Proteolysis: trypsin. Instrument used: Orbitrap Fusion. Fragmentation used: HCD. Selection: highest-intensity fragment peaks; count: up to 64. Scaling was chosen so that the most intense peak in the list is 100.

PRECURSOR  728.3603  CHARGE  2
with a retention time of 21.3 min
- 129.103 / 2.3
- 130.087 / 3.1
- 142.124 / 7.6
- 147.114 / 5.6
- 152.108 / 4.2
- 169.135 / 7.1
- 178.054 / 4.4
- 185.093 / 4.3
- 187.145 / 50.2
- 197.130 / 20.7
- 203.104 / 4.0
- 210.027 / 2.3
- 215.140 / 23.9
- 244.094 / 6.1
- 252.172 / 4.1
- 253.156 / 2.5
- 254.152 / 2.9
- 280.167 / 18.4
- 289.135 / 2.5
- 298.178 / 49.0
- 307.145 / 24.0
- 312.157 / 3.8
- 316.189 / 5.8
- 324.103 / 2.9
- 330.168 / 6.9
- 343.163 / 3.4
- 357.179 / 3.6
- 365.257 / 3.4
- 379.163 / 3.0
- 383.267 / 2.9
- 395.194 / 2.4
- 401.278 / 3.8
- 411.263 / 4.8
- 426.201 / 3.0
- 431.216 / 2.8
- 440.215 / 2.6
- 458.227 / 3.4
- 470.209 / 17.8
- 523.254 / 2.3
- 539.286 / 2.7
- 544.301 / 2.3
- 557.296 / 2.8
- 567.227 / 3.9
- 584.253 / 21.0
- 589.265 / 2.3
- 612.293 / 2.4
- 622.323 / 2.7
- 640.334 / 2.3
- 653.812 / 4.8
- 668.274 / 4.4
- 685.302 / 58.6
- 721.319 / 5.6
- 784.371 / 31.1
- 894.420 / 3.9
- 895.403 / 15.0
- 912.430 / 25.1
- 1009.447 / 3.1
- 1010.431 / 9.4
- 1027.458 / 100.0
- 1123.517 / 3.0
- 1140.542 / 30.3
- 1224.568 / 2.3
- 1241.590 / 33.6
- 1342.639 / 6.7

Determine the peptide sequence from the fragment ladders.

Precursor m/z = 728.3603, charge = 2+, neutral mass = 1454.706 Da.

y series, read from the C-terminus, starting from water plus a proton (19.018):
y1 147.114: +128.096 = K
y2 307.145: +160.031 = C(+57.02)
y3 470.209: +163.064 = Y
y4 584.253: +114.044 = N
y5 685.302: +101.049 = T
y6 784.371: +99.069 = V
y7 912.430: +128.059 = Q
y8 1027.458: +115.028 = D
y9 1140.542: +113.084 = L/I
y10 1241.590: +101.048 = T
y11 1342.639: +101.049 = T
Spacing between the final y ion and MH+: 113.07 = L/I

Beginning at a proton (1.007), read the b ions from the N-terminus:
b2 215.140: +214.133 = possibly L/I + T
b3 316.189: +101.049 = T
b5 544.301: +228.112 = possibly D + L/I, or E + V, or M + P

Matched to LTTIDQVTNYC(+57.02)K, 1454.708 Da calc. The masses do not tell L from I, so that choice is not read from the ladders.

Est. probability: 0.99
Matched peaks:
  147.114 y1
  307.145 y2
  470.209 y3
  584.253 y4
  685.302 y5
  784.371 y6
  912.430 y7
  1027.458 y8
  1140.542 y9
  1241.590 y10
  1342.639 y11
  215.140 b2
  316.189 b3
  544.301 b5
  129.103 y1-H2O
  130.087 y1-NH3
  289.135 y2-H2O
  567.227 y4-NH3
  668.274 y5-NH3
  894.420 y7-H2O
  895.403 y7-NH3
  1009.447 y8-H2O
  1010.431 y8-NH3
  1123.517 y9-NH3
  1224.568 y10-NH3
  612.293 y10-H2O++
  197.130 b2-H2O
  298.178 b3-H2O
  411.263 b4-H2O
  187.145 a2
  185.093 internal TT-H2O
  203.104 internal TT
  244.094 internal DQ
  312.157 internal TID-H2O
  324.103 internal YC(+57.02)
  330.168 internal TID
  343.163 internal DQV
  357.179 internal IDQ
  379.163 internal TNY
  431.216 internal TTID
  458.227 internal TIDQ